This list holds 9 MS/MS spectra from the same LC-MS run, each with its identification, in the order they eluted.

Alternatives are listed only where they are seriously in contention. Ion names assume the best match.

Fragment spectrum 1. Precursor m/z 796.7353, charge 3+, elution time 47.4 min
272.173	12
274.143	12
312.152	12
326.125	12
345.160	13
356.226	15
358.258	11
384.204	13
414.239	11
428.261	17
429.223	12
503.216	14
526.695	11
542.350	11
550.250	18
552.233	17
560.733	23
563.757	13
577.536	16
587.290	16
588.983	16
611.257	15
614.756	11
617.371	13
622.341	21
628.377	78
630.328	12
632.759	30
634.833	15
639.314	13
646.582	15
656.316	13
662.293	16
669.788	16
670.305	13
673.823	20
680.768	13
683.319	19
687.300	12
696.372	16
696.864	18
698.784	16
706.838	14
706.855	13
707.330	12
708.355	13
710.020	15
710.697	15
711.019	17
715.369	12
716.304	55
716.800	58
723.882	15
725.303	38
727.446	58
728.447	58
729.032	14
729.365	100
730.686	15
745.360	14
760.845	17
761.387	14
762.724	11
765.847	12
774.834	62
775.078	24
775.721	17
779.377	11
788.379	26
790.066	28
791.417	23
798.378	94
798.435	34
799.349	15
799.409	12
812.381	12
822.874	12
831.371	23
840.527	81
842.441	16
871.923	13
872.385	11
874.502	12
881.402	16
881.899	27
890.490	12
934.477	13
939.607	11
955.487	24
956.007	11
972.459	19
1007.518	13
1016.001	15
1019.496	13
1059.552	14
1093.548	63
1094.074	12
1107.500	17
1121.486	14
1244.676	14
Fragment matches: 272.173 is y(2); 428.261 is y(4); 503.216 is b(8)++; 552.233 is b(9)-NH3++; 560.733 is b(9)++; 628.377 is y(6); 632.759 is b(11)++; 662.293 is b(5); 716.304 is b(13)-H2O++; 716.800 is b(13)-NH3++; 725.303 is b(13)++; 727.446 is y(7); 765.847 is b(14)-H2O++; 774.834 is b(14)++; 791.417 is y(16)-NH3++; 822.874 is b(15)-NH3++; 831.371 is b(15)++; 840.527 is y(8); 871.923 is b(16)-H2O++; 872.385 is b(16)-NH3++; 939.607 is y(9); 972.459 is b(18)-NH3++
Match: NRDFEQNTDGSGQVIVSIGVPR (0.90)
Backbone bonds with an ion: 10 of 21
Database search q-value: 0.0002

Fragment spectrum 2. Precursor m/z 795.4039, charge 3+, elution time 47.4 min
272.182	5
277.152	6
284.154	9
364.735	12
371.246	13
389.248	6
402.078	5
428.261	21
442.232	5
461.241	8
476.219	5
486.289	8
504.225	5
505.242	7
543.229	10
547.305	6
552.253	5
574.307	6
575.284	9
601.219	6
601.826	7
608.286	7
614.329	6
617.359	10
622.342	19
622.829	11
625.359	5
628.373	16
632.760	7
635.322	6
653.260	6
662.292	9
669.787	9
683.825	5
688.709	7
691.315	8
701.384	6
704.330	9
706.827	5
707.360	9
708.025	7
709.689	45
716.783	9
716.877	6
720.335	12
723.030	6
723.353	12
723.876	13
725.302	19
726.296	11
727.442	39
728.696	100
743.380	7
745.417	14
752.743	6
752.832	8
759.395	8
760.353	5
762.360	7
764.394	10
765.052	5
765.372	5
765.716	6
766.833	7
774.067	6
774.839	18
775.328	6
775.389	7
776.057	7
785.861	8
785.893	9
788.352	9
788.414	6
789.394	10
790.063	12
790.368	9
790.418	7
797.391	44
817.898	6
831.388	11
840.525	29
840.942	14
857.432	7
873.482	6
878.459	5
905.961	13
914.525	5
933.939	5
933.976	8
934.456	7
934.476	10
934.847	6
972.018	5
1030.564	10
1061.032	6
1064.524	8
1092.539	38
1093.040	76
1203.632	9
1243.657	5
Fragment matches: 371.246 is y(3)-H2O; 389.248 is y(3); 575.284 is b(6); 617.359 is y(5); 704.330 is b(7); 706.827 is b(13)++; 709.689 is y(18)+++; 716.877 is y(12)++; 728.696 is y(19)+++; 745.417 is y(6); 774.067 is precursor-CH4SO+++; 789.394 is precursor-H2O+++; 790.418 is y(13)++; 840.942 is y(14)++; 873.482 is y(7); 933.976 is y(16)++; 934.476 is y(16)++ iso1; 1092.539 is y(19)++; 1093.040 is y(19)++ iso1
Match: TVGPYGETFNKAM(+15.99)VQQLDTLR (0.90)
Backbone bonds with an ion: 12 of 20
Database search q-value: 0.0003

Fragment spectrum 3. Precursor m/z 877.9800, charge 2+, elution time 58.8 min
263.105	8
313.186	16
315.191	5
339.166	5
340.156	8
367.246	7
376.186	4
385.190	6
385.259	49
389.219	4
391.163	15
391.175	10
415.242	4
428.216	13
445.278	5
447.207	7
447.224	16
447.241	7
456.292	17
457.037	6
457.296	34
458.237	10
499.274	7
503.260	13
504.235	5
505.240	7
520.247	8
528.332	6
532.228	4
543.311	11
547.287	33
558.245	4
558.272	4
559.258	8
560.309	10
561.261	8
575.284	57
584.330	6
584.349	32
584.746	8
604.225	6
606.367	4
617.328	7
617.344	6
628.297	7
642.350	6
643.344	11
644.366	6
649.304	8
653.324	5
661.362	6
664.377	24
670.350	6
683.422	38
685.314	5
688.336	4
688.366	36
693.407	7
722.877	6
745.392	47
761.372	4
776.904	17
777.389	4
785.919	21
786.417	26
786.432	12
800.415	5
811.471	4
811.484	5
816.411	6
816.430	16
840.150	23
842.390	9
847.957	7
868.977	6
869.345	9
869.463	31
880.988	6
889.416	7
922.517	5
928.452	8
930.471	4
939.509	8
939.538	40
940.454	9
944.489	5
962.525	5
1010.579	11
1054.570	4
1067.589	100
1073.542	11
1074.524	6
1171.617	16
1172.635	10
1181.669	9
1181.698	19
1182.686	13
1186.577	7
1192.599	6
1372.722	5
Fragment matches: 263.105 is internal DF; 313.186 is b(3); 367.246 is y(3)-H2O; 376.186 is internal DFL; 385.259 is y(3); 389.219 is internal FLGA; 391.163 is internal QDF; 428.216 is b(4); 456.292 is y(4); 547.287 is a(5); 558.245 is b(5)-NH3; 575.284 is b(5); 584.349 is y(5); 664.377 is y(12)++; 670.350 is b(6)-H2O; 683.422 is y(6); 688.366 is b(6); 745.392 is b(7); 776.904 is y(14)-H2O++; 785.919 is y(14)++; 786.417 is y(14)++ iso1; 811.484 is y(7); 816.430 is b(8); 868.977 is precursor-H2O++; 869.463 is precursor-NH3++; 922.517 is y(8)-NH3; 939.538 is y(8); 944.489 is b(9); 1010.579 is y(9); 1067.589 is y(10); 1171.617 is b(11)
Match: ALQDFLGAQQVQAPLR (0.99)
Backbone bonds with an ion: 12 of 15
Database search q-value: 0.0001

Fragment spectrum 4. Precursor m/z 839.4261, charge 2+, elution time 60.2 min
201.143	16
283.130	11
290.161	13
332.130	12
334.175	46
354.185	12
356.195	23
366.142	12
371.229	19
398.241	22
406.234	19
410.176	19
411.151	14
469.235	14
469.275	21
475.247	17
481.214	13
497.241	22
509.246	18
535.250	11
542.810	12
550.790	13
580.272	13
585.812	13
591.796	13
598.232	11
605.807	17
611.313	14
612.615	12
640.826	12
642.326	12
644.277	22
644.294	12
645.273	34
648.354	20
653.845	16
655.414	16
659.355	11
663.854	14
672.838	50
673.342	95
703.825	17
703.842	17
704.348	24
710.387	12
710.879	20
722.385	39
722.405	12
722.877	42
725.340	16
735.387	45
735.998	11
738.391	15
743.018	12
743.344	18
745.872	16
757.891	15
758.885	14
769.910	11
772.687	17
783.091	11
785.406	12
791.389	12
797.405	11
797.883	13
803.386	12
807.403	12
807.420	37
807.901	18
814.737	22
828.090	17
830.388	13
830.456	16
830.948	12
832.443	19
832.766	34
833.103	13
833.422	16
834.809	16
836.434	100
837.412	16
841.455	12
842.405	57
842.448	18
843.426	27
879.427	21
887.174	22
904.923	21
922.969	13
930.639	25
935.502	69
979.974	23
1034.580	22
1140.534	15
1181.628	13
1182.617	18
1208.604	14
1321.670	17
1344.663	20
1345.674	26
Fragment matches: 334.175 is b(3); 406.234 is y(4); 410.176 is internal VYM(+15.99); 481.214 is internal AVYM(+15.99); 497.241 is b(4); 580.272 is b(5)-CH4SO; 644.277 is b(5); 648.354 is y(6); 672.838 is y(12)++; 722.385 is y(13)++; 725.340 is b(6)-H2O; 735.387 is y(7); 743.344 is b(6); 757.891 is y(14)++; 807.420 is precursor-CH4SO++; 836.434 is y(8); 842.405 is b(7); 935.502 is y(9); 1034.580 is y(10); 1181.628 is y(11); 1344.663 is y(12); 1345.674 is y(12) iso1
Match: YAVYM(+15.99)VVTSLEASTK (0.99)
Backbone bonds with an ion: 10 of 14
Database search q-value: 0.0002

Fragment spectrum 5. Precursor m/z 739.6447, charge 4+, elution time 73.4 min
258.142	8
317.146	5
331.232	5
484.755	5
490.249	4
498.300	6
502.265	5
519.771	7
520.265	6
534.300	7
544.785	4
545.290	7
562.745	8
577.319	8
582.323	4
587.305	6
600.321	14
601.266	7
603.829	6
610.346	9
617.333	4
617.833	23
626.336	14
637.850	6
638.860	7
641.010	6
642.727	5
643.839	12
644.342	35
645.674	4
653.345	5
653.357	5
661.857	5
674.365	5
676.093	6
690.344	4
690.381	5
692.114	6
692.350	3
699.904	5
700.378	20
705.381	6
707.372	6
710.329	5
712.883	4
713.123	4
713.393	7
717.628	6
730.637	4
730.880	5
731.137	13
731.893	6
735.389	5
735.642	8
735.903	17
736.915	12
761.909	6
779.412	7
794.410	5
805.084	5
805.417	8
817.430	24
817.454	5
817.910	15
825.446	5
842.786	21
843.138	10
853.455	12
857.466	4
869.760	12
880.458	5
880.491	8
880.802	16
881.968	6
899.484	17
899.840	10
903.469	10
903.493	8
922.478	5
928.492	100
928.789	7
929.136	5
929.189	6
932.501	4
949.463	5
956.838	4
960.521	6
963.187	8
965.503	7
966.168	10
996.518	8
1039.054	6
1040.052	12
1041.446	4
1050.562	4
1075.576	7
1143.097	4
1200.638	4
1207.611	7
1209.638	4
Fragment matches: 317.146 is b(4); 545.290 is y(14)+++; 582.323 is b(7)-H2O; 600.321 is y(10)++; 617.333 is b(14)-H2O++; 626.336 is b(14)++; 643.839 is y(11)++; 653.357 is b(8)-H2O; 661.857 is b(15)++; 700.378 is y(12)++; 735.389 is precursor-NH3++++; 735.642 is precursor-NH3++++ iso1; 735.903 is y(13)++; 805.084 is y(23)+++; 805.417 is y(23)+++ iso1; 817.430 is y(14)++; 842.786 is y(24)+++; 880.491 is y(25)+++; 899.484 is y(26)+++; 903.469 is y(16)++; 928.492 is y(27)+++; 1039.054 is y(19)++; 1050.562 is b(22)++; 1143.097 is y(21)++
Match: ATSGLLGAHASAITAYALSLTEAPEDLRR (0.99)
Backbone bonds with an ion: 15 of 28
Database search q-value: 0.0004

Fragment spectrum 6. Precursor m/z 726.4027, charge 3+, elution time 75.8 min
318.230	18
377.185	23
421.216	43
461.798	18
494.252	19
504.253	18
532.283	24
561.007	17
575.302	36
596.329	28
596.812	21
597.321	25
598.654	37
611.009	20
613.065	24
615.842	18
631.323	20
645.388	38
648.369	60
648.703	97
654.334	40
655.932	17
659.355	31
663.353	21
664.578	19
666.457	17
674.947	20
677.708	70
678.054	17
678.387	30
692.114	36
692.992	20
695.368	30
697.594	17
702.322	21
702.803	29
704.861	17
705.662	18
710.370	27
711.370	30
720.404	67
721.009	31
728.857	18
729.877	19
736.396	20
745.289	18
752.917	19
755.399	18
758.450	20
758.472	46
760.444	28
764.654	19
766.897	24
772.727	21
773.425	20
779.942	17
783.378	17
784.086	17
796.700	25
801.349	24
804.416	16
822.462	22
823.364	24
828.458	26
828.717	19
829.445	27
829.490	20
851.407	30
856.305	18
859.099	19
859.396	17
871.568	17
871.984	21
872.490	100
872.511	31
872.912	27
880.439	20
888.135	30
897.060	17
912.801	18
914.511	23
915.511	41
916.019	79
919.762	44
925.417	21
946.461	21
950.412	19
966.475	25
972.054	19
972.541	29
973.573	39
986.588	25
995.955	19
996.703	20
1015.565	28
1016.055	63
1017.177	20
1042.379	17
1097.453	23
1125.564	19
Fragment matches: 504.253 is b(5)-H2O; 645.388 is y(6); 648.369 is y(17)+++; 648.703 is y(17)+++ iso1; 710.370 is b(12)++; 720.404 is precursor-H2O+++; 758.472 is y(7); 766.897 is b(13)++; 871.568 is y(8); 871.984 is y(15)++; 915.511 is y(16)++; 916.019 is y(16)++ iso1; 972.054 is y(17)++; 986.588 is y(9); 1015.565 is y(18)++; 1016.055 is b(18)++
Match: FSISSHYQLKDILSQLGIK (0.99)
Backbone bonds with an ion: 9 of 18
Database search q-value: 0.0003

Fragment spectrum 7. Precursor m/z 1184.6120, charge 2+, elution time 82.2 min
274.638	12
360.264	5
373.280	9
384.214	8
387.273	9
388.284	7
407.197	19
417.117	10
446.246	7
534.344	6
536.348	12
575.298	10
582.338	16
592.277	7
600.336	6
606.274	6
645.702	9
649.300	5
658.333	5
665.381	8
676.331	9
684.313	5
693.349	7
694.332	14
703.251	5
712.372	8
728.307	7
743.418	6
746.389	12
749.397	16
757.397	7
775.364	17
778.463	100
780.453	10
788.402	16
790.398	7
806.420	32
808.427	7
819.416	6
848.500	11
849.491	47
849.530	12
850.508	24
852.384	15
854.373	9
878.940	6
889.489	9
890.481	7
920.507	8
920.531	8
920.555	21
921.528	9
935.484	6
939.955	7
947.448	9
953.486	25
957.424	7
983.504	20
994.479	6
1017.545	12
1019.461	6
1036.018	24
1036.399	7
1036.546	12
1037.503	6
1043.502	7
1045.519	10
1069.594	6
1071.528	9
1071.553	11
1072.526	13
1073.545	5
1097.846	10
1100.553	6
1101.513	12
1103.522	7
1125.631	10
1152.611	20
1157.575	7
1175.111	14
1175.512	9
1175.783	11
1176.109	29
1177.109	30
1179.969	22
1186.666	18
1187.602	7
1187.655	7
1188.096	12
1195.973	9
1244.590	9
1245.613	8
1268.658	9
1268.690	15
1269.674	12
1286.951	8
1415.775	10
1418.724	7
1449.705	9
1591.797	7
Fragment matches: 387.273 is y(3); 534.344 is y(4); 592.277 is b(5); 778.463 is y(6); 788.402 is b(7)-H2O; 806.420 is b(7); 849.491 is y(7); 889.489 is b(8)-CH4SO; 920.531 is y(8); 921.528 is y(8) iso1; 935.484 is b(8)-H2O; 953.486 is b(8); 1036.018 is y(18)++; 1071.528 is y(19)++; 1100.553 is b(9); 1152.611 is precursor-CH4SO++; 1157.575 is b(10); 1176.109 is precursor-NH3++; 1244.590 is b(11); 1268.690 is y(12); 1415.775 is y(13)
Match: LLAM(+15.99)M(+15.99)TLFFGSGFAAPFFIVR (0.99)
Backbone bonds with an ion: 13 of 20
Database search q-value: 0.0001

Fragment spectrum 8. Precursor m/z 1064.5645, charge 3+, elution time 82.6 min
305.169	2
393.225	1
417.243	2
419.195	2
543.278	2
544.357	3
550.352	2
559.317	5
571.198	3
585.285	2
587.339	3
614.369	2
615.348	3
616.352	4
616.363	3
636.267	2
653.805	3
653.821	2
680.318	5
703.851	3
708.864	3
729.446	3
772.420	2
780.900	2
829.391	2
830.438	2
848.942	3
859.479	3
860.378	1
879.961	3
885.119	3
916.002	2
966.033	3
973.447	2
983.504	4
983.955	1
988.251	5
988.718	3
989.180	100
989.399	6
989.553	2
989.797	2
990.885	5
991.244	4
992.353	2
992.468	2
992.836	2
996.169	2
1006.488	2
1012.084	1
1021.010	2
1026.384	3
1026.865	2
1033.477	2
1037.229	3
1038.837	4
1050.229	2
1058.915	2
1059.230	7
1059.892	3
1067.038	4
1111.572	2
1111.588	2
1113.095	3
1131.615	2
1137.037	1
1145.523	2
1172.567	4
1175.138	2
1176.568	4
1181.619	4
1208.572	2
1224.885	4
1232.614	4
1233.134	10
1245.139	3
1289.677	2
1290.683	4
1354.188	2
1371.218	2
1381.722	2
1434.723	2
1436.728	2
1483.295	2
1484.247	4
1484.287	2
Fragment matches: 544.357 is y(4); 559.317 is y(9)++; 615.348 is b(5); 780.900 is y(14)++; 830.438 is y(15)++; 879.961 is y(16)++; 1026.865 is y(27)+++; 1175.138 is y(21)++; 1181.619 is b(10)-H2O; 1232.614 is y(22)++; 1434.723 is y(25)++; 1436.728 is b(26)-NH3++
Match: LLPQYLDQDLYAVVTGGVEETTELLKQR (0.90)
Backbone bonds with an ion: 10 of 27
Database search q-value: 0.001

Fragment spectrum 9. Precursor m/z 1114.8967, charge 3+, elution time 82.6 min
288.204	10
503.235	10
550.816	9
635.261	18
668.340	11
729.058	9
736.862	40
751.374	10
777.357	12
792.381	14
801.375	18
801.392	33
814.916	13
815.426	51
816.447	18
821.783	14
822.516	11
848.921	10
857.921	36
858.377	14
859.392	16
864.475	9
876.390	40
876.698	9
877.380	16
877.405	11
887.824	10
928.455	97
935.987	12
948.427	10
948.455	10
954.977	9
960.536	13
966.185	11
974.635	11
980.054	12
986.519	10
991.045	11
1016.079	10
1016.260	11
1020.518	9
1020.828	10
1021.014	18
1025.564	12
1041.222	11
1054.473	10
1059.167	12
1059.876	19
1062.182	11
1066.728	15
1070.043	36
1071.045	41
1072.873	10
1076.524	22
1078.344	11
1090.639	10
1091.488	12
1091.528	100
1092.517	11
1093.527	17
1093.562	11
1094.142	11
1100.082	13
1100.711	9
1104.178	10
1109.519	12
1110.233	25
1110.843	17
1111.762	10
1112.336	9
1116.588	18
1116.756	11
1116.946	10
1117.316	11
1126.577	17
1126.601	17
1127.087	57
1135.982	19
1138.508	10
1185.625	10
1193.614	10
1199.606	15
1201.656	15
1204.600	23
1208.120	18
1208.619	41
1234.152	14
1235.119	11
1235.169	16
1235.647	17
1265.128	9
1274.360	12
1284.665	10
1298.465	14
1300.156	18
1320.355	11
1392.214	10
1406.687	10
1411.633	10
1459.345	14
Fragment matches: 503.235 is b(6); 668.340 is y(5); 814.916 is y(13)++; 858.377 is b(10)-H2O; 876.390 is b(10); 928.455 is y(7); 935.987 is y(15)++; 1091.528 is y(8); 1093.562 is precursor-CH4SO+++; 1100.082 is y(18)-NH3++; 1109.519 is b(13)-H2O; 1185.625 is y(20)++; 1204.600 is y(9); 1234.152 is y(21)++; 1284.665 is y(22)++
Match: AAM(+15.99)AAAQSGTPGPVFVELPLDVLYPYFM(+15.99)VQK (0.90)
Backbone bonds with an ion: 10 of 30
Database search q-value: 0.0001

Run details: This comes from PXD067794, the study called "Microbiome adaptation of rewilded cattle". Sampled organism(s): Bos taurus. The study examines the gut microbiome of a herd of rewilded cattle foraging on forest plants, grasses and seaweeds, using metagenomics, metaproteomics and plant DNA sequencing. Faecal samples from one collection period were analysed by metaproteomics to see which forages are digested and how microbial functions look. The digesting enzyme was trypsin. Instrument of acquisition: timsTOF Pro.